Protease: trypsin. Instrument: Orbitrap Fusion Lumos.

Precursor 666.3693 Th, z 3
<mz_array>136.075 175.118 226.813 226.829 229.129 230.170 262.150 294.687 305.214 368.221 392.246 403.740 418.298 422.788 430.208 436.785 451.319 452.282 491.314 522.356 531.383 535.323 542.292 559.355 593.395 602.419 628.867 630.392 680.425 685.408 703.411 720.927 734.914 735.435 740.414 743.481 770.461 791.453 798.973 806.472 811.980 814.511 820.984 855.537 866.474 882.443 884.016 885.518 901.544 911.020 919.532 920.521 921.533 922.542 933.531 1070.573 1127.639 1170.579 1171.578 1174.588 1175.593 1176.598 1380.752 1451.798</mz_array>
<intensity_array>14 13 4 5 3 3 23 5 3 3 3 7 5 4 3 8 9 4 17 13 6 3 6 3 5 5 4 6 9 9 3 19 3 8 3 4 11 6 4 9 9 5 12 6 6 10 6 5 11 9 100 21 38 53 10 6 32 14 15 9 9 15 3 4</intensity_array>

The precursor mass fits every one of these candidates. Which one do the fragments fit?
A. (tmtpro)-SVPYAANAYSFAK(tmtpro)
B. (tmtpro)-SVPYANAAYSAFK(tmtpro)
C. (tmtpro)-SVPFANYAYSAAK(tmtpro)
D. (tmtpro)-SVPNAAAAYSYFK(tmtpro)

C; (tmtpro)-SVPFANYAYSAAK(tmtpro).

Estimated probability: 0.99
Assignments:
| m/z | ion |
|---|---|
| 920.521 | b6 |
| 491.314 | b2 |
| 136.075 | immonium Y |
| 522.356 | y2 |
| 451.319 | y1 |
| 680.425 | y4 |
| 806.472 | b5 |
| 735.435 | b4 |
| 593.395 | y3 |
| 305.214 | cleaved tag |
| 392.246 | b1 |
Probable second peptide in the scan: (tmtpro)-LLANRPESALAVTLAR, charge 3, m/z 667.07; its peaks: y1 175.118, b2 531.383, y5 559.355, b3 602.419, y6 630.392, y7 743.481, y8 814.511, y9 901.544, y11 1127.639